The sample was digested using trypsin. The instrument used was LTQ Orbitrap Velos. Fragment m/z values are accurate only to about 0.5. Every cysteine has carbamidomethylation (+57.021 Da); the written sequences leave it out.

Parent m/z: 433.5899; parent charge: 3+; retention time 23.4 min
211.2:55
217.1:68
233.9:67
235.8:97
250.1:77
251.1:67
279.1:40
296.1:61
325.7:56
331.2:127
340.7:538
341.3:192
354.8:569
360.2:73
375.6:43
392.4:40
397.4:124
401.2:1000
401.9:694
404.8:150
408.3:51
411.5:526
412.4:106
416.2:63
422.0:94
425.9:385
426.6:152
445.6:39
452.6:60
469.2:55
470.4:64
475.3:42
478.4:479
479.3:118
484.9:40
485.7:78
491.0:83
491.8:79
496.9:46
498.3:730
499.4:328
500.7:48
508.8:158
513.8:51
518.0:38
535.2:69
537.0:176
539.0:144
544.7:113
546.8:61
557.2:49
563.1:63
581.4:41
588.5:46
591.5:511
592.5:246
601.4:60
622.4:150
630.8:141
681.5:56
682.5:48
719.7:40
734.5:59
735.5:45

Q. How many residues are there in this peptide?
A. It has 11 residues.

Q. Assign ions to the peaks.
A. 401.2 y7^2 | 498.3 b4 | 354.8 b6^2 | 411.5 b7^2 | 591.5 y5 | 478.4 y4 | 499.4 b4 iso1 | 592.5 y5 iso1 | 331.2 y3 | 479.3 y4 iso1

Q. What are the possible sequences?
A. GRFHPLLFGVR
Certainty: confident, 99%

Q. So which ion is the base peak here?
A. The peak at m/z 401.2 is the ion y7^2, which here means the last 7 residues (PLLFGVR), charge 2+.